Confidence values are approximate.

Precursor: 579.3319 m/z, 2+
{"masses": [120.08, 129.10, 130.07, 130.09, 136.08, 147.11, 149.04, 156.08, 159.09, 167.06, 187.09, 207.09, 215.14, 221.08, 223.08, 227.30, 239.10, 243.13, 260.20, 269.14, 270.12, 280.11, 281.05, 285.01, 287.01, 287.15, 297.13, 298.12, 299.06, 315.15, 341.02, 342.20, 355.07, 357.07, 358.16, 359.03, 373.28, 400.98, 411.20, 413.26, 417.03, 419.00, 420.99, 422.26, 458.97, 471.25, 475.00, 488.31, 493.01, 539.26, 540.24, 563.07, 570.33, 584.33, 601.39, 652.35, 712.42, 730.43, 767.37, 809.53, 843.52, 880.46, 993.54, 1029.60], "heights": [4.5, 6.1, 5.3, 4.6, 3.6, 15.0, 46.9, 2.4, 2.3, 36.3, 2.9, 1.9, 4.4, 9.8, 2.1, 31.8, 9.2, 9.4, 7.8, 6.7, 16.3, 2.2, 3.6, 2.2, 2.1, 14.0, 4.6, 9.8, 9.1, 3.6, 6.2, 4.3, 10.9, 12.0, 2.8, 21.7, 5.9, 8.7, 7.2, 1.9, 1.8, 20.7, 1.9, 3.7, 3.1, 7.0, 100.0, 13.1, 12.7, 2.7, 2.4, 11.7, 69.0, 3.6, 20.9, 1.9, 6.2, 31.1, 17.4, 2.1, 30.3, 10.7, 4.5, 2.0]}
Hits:
#1 QWLEIDLLK | almost certain, 99%
Modifications: none | Formula: C55H88N12O15 | Explained intensity: 42% | Bond coverage: 8 of 8 | From protein: Coagulation factor V (F5, P12259) | Residues: 2121-2129 | Measured neutral mass: 1156.649 Da | Stretches of unproven order: none
Assigned peaks: 570.33: p-H2O++; 730.43: y6; 843.52: y7; 601.39: y5; 767.37: b6-H2O; 147.11: y1; 287.15: a2; 488.31: y4; 880.46: b7-H2O; 298.12: b2-NH3; 260.20: y2; 411.20: b3-NH3; 471.25: int LEID; 712.42: y6-H2O; 129.10: y1-H2O; 373.28: y3; 297.13: b2-H2O; 130.09: y1-NH3; 993.54: b8-H2O; 342.20: int IDL; 422.26: y7++; 315.15: b2; 358.16: int EID; 539.26: b4-H2O; 540.24: b4-NH3; 159.09: immonium W; 1029.60: y8; 413.26: y7-H2O++; 652.35: b5-H2O

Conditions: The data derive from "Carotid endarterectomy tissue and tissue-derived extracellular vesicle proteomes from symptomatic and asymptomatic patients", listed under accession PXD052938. The sample was taken from Homo sapiens. Protein cleavage by trypsin. Spectra were recorded on Orbitrap Exploris 480 using HCD fragmentation.